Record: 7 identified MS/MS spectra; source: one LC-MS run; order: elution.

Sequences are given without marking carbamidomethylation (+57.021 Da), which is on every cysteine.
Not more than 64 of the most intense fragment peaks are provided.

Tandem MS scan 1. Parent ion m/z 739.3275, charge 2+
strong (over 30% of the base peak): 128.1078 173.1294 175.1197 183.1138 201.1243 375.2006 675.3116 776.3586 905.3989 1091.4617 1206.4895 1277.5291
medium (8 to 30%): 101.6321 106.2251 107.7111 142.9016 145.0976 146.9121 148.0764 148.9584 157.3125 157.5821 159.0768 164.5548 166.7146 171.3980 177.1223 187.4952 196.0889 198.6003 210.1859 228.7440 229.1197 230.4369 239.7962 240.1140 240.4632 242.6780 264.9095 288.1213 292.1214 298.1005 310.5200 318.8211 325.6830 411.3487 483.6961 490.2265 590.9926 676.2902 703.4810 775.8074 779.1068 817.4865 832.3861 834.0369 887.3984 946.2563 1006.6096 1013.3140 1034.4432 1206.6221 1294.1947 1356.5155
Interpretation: VTADGEQ[Deamidated]TGQDAER
Conf.: 0.99
Modified residues: deamidation on Q7; Order not shown by the fragments: V1-T2, G9-Q10, A12-E13
What each peak is: 159.0768 (TG internal); 173.1294 (a2); 175.1197 (y1); 183.1138 (b2-H2O); 201.1243 (b2); 288.1213 (TAD internal); 375.2006 (y3); 490.2265 (y4); 675.3116 (y6); 776.3586 (y7); 905.3989 (y8); 1034.4432 (y9); 1091.4617 (y10); 1206.4895 (y11); 1277.5291 (y12)

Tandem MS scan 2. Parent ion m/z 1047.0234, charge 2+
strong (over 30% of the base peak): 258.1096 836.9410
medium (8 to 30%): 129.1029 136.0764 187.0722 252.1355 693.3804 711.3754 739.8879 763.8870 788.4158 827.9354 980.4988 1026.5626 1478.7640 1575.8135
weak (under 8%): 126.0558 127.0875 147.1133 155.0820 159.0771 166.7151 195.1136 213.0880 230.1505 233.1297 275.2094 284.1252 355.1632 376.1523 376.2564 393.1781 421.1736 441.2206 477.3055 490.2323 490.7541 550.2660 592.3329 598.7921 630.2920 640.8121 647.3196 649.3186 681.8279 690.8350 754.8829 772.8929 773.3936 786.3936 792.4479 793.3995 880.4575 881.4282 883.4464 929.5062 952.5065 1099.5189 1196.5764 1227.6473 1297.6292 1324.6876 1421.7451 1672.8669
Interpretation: DAAYPPGPPSNPHVTDTTKK
Conf.: 0.99
Modified residues: none; Order not shown by the fragments: D1-A2, S10-N11
What each peak is: 127.0875 (PG-CO internal); 129.1029 (y1-H2O); 136.0764 (imm Y); 147.1133 (y1); 155.0820 (PG internal); 159.0771 (a2); 187.0722 (b2); 195.1136 (PP internal); 230.1505 (TK internal); 252.1355 (PPG internal); 258.1096 (b3); 275.2094 (y2); 376.2564 (y3); 393.1781 (a4); 421.1736 (b4); 477.3055 (y4); 550.2660 (PHVTD internal); 592.3329 (y5); 693.3804 (y6); 711.3754 (y13++); 739.8879 (y14++); 788.4158 (y15++); 792.4479 (y7); 827.9354 (y16-H2O++); 836.9410 (y16++); 929.5062 (y8); 980.4988 (y19-H2O++); 1026.5626 (y9); 1227.6473 (y11); 1324.6876 (y12); 1421.7451 (y13); 1478.7640 (y14); 1575.8135 (y15); 1672.8669 (y16)

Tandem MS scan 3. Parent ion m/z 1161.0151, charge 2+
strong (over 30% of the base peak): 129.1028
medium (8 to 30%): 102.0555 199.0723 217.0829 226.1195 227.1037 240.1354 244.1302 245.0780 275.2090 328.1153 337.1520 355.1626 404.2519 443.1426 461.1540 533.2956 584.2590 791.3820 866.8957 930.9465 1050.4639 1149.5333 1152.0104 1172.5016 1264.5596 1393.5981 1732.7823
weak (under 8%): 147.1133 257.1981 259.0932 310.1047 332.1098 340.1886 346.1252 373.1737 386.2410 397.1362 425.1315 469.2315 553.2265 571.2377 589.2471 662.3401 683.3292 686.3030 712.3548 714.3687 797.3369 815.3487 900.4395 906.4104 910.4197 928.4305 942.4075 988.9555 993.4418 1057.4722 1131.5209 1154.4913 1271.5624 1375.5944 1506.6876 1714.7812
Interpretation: ESEDKPEIEDVGSDEEEEKK
Conf.: 0.99
Modified residues: none; Order not shown by the fragments: E1-S2
What each peak is: 102.0555 (a1); 129.1028 (y1-H2O); 147.1133 (y1); 199.0723 (b2-H2O); 217.0829 (b2); 227.1037 (PE internal); 244.1302 (DK internal); 245.0780 (ED internal); 257.1981 (y2-H2O); 259.0932 (EE internal); 275.2090 (y2); 328.1153 (b3-H2O); 332.1098 (SED internal); 340.1886 (PEI internal); 346.1252 (b3); 355.1626 (EDK-H2O internal); 373.1737 (EDK internal); 386.2410 (y3-H2O); 404.2519 (y3); 443.1426 (b4-H2O); 461.1540 (b4); 469.2315 (PEIE internal); 533.2956 (y4); 571.2377 (b5-H2O); 584.2590 (PEIED internal); 589.2471 (b5); 662.3401 (y5); 683.3292 (PEIEDV internal); 686.3030 (b6); 791.3820 (y6); 797.3369 (b7-H2O); 815.3487 (b7); 866.8957 (y15++); 900.4395 (a8); 906.4104 (y7); 910.4197 (b8-H2O); 928.4305 (b8); 930.9465 (y16++); 993.4418 (y8); 1050.4639 (y9); 1057.4722 (b9); 1131.5209 (y10-H2O); 1149.5333 (y10); 1152.0104 (p-H2O++); 1154.4913 (b10-H2O); 1172.5016 (b10); 1264.5596 (y11); 1271.5624 (b11); 1375.5944 (y12-H2O); 1393.5981 (y12); 1506.6876 (y13); 1714.7812 (y15-H2O); 1732.7823 (y15)

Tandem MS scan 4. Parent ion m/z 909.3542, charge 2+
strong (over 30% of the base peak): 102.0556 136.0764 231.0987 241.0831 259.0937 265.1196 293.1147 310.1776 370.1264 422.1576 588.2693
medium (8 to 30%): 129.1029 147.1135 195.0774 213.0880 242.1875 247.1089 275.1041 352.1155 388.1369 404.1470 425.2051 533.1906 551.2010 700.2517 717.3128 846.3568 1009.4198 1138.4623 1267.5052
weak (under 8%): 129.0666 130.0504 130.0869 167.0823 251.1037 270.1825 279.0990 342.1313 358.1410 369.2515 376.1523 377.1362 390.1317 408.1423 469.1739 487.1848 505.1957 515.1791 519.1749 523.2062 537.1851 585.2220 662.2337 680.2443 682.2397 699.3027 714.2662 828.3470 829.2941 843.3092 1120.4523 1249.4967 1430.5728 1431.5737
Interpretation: EEEYEEYEEYDYK
Conf.: 0.99
Modified residues: none; Order not shown by the fragments: none
What each peak is: 102.0556 (a1); 129.1029 (y1-H2O); 130.0869 (y1-NH3); 136.0764 (imm Y); 147.1135 (y1); 231.0987 (a2); 241.0831 (b2-H2O); 251.1037 (YD-CO internal); 259.0937 (b2); 265.1196 (EY-CO internal); 275.1041 (EY-H2O internal); 279.0990 (YD internal); 293.1147 (EY internal); 310.1776 (y2); 370.1264 (b3-H2O); 388.1369 (b3); 390.1317 (EYD-H2O internal); 404.1470 (EEY-H2O internal); 408.1423 (EYD internal); 422.1576 (EEY internal); 425.2051 (y3); 523.2062 (a4); 533.1906 (b4-H2O); 537.1851 (EEYD internal); 551.2010 (b4); 585.2220 (YEEY internal); 588.2693 (y4); 662.2337 (b5-H2O); 680.2443 (b5); 699.3027 (y5-H2O); 717.3128 (y5); 828.3470 (y6-H2O); 846.3568 (y6); 1009.4198 (y7); 1120.4523 (y8-H2O); 1138.4623 (y8); 1249.4967 (y9-H2O); 1267.5052 (y9); 1430.5728 (y10); 1431.5737 (y10 isotope)

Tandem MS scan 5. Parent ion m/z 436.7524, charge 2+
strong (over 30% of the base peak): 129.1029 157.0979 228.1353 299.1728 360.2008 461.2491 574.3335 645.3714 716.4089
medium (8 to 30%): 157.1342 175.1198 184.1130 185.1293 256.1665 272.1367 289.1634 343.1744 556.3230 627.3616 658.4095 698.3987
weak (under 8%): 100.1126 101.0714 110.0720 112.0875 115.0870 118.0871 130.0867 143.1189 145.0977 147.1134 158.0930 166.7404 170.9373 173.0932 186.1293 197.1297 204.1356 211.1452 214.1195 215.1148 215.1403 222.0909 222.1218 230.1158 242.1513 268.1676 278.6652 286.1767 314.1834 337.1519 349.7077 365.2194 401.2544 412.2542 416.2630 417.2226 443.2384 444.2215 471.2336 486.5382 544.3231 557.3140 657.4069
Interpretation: [Carbamyl]-LAALTAGGR
Conf.: 0.99
Modified residues: carbamylation on the N-terminus; Order not shown by the fragments: none
What each peak is: 112.0875 (imm R-NH3); 129.1029 (a1); 145.0977 (TA-CO internal); 157.0979 (b1); 157.1342 (AL-CO internal); 158.0930 (y1-NH3); 173.0932 (TA internal); 175.1198 (y1); 185.1293 (AL internal); 197.1297 (LT-H2O internal); 215.1148 (y2-NH3); 215.1403 (LT internal); 222.1218 (y5-H2O++); 228.1353 (b2); 230.1158 (TAG internal); 256.1665 (AAL internal); 268.1676 (ALT-H2O internal); 272.1367 (y3-NH3); 278.6652 (y6-H2O++); 286.1767 (ALT internal); 289.1634 (y3); 299.1728 (b3); 314.1834 (y7-H2O++); 343.1744 (y4-NH3); 360.2008 (y4); 412.2542 (b4); 443.2384 (y5-H2O); 444.2215 (y5-NH3); 461.2491 (y5); 556.3230 (y6-H2O); 574.3335 (y6); 627.3616 (y7-H2O); 645.3714 (y7); 698.3987 (y8-H2O); 716.4089 (y8)

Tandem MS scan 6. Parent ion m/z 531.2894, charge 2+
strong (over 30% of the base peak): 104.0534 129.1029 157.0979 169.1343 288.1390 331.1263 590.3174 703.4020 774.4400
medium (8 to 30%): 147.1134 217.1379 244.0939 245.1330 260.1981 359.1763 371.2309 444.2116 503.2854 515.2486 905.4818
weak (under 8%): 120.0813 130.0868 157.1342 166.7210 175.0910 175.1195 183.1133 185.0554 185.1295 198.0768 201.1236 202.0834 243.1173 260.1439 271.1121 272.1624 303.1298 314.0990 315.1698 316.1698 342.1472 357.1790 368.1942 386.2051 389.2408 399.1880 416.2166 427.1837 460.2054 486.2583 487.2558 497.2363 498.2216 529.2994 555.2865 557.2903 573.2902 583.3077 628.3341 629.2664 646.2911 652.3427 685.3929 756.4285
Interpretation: [Carbamyl]-LMALSNEIK
Conf.: 0.99
Modified residues: carbamylation on the N-terminus; Order not shown by the fragments: none
What each peak is: 104.0534 (imm M); 129.1029 (a1); 130.0868 (y1-NH3); 147.1134 (y1); 157.0979 (b1); 157.1342 (AL-CO internal); 183.1133 (LS-H2O internal); 185.1295 (AL internal); 201.1236 (LS internal); 202.0834 (SN internal); 244.0939 (NE internal); 260.1439 (a2); 260.1981 (y2); 272.1624 (ALS internal); 288.1390 (b2); 315.1698 (LSN internal); 316.1698 (MAL internal); 331.1263 (SNE internal); 357.1790 (NEI internal); 359.1763 (b3); 371.2309 (y3-H2O); 386.2051 (ALSN internal); 389.2408 (y3); 444.2116 (LSNE internal); 486.2583 (y4-NH3); 503.2854 (y4); 573.2902 (y5-NH3); 590.3174 (y5); 685.3929 (y6-H2O); 703.4020 (y6); 756.4285 (y7-H2O); 774.4400 (y7); 905.4818 (y8)

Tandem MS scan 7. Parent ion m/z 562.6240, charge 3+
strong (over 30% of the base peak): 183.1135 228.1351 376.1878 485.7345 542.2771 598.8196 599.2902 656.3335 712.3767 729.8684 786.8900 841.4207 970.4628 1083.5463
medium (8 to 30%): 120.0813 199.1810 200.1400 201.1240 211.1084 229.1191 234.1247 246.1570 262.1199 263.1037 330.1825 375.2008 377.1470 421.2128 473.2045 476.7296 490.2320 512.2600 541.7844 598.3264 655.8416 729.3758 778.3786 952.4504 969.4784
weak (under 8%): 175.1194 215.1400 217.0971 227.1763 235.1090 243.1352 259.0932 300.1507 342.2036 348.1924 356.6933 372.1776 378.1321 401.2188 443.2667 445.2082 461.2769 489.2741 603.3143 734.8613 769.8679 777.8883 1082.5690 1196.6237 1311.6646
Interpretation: LNFDLIQ[Deamidated]ELSHEAR
Conf.: 0.99
Modified residues: deamidation on Q7; Order not shown by the fragments: none
What each peak is: 120.0813 (imm F); 175.1194 (y1); 183.1135 (LS-H2O internal); 199.1810 (LI-CO internal); 200.1400 (a2); 201.1240 (LS internal); 211.1084 (b2-NH3); 215.1400 (IQ[Deamidated]-CO internal); 227.1763 (LI internal); 228.1351 (b2); 229.1191 (DL internal); 234.1247 (NF-CO internal); 235.1090 (FD-CO internal); 243.1352 (IQ[Deamidated] internal); 246.1570 (y2); 259.0932 (Q[Deamidated]E internal); 262.1199 (NF internal); 263.1037 (FD internal); 300.1507 (y5++); 342.2036 (DLI internal); 356.6933 (y6++); 372.1776 (IQ[Deamidated]E internal); 375.2008 (b3); 376.1878 (FDL internal); 377.1470 (NFD internal); 421.2128 (y7++); 473.2045 (b4-NH3); 476.7296 (y8-H2O++); 485.7345 (y8++); 489.2741 (FDLI internal); 490.2320 (b4); 512.2600 (y4); 542.2771 (y9++); 598.8196 (y10++); 599.2902 (y5); 603.3143 (b5); 656.3335 (b11++); 712.3767 (y6); 729.8684 (y12++); 777.8883 (y13-H2O++); 778.3786 (y13-NH3++); 786.8900 (y13++); 841.4207 (y7); 952.4504 (y8-H2O); 970.4628 (y8); 1083.5463 (y9); 1196.6237 (y10); 1311.6646 (b11)

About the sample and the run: The sample originates from Homo sapiens. Recorded for this sample: clinical group: histologically normal; time: adult; material: heart; extract: basic reversed-phase peptide fractionation; method: basic reversed-phase fractionation, LTQ Orbitrap Velos; fraction: 24. Protease: trypsin. Fragmentation = HCD.